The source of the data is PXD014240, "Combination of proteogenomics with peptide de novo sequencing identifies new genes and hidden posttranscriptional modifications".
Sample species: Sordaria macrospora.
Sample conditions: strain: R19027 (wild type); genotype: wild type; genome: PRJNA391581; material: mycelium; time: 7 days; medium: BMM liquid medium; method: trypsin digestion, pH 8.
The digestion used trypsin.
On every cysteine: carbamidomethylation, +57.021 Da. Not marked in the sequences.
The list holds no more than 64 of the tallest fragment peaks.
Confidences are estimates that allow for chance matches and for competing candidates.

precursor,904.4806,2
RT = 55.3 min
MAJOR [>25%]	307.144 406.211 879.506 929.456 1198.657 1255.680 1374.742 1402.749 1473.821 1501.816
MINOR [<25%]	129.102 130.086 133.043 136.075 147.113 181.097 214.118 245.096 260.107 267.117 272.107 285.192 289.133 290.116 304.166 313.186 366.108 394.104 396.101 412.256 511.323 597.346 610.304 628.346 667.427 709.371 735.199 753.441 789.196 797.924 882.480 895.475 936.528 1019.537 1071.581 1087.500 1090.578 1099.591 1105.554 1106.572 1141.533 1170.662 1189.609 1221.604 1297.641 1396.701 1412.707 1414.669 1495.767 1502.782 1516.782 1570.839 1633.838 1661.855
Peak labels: y2 = 307.144; b14 = 1402.749; b15 = 1501.816; a15 = 1473.821; b9 = 879.506; b13 = 1255.680; b12 = 1198.657; y3 = 406.211; y8 = 929.456; y5 = 610.304; b11 = 1099.591; b7 = 667.427; a12 = 1170.662; b4 = 313.186; y10 = 1141.533; y1 = 147.113; b3 = 214.118; y2-H2O = 289.133; y12 = 1396.701; b16 = 1661.855; y1-H2O = 129.102; y13 = 1495.767; y11 = 1297.641; b5 = 412.256; Imm-C(cam) = 133.043; y6 = 709.371; y2-NH3 = 290.116; int(VC) = 260.107; Imm-Y = 136.075; b13^2+ = 628.346; a4 = 285.192; y1-NH3 = 130.086; int(VGF) = 304.166; p-H2O^2+ = 895.475; b6 = 511.323; b10 = 936.528; y14^2+ = 797.924
Best candidate: GGVVVVRPDGYVGFVCK
Probability: 0.99
Modifications: only the fixed ones
Formula: C82H130N22O22S
Precursor mass error: +0.9 ppm
Intensity explained: 81%
From protein: Phenol 2-monooxygenase (SMACR_06784, A0A8S8ZNQ0)
Position in protein: 602-618
Measured neutral mass: 1806.947 Da
Order not shown by the fragments: G1-V3, P8-D9